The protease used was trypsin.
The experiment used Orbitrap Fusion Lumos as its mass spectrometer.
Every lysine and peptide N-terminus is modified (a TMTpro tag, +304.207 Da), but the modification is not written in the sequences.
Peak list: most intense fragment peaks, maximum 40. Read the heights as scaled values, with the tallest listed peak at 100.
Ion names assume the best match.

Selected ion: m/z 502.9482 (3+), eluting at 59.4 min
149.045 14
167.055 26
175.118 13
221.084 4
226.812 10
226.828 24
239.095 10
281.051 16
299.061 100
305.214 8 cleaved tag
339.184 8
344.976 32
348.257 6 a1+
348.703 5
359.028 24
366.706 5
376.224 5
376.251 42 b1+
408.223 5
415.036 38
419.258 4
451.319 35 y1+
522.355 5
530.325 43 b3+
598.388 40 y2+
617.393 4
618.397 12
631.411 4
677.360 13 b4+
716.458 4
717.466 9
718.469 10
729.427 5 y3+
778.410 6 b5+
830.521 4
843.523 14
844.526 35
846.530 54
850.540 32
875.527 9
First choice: APGM(ox)TMFK
ID confidence: almost certain
Calculated monoisotopic mass: 1505.8231 Da; Error: -0.2 ppm; Bond coverage: 6 of 7; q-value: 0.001; Precursor neutral mass: 1505.823 Da; Order taken from the database: P2-G3